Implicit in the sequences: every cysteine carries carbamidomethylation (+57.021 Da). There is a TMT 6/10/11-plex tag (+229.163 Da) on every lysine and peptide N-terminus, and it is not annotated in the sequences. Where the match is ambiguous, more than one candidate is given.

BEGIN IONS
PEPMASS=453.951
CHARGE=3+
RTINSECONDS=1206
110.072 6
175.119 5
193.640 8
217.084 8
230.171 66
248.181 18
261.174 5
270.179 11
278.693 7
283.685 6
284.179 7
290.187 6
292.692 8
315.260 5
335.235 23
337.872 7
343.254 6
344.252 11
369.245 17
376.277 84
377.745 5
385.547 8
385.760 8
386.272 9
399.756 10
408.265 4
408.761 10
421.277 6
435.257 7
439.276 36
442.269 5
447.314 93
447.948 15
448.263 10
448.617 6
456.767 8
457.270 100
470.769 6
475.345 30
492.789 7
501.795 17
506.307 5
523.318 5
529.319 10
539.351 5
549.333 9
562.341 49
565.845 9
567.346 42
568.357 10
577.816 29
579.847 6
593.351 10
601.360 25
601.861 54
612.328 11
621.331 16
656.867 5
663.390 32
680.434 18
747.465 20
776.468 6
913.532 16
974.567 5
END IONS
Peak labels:
y1	376.277
y2	447.314
y3	562.341
y4	663.390
y5	776.468
y7	974.567
b1	386.272
b1^2+	193.640
b3^2+	292.692
b5^2+	399.756
b6	913.532
b6^2+	457.270
b7^2+	492.789
b3-NH3	567.346
b3-H2O^2+	283.685
b3-NH3^2+	284.179
b4-NH3	680.434
b6-H2O^2+	448.263
prec-H2O^3+	447.948
internal TD	217.084
tag ion	230.171
Best hit: RPTLTDAK 99%
Modifications: only the fixed ones | Chemical formula: C54[13C]8H108N14[15N]2O17 | Intensity explained: 54% | Cleavages seen: 6 of 7 | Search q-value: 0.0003 | Protein match: Diacylglycerol kinase beta (Dgkb, Q6NS52) | Species: Mus musculus | Order taken from the database: P2-T3

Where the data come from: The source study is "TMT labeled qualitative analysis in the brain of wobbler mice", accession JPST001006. Organism of origin: Mus musculus. Experimental condition: material: brain; tmt mix: wobbler and wild type; fraction: 12. The digestion used trypsin. The instrument used was Q Exactive.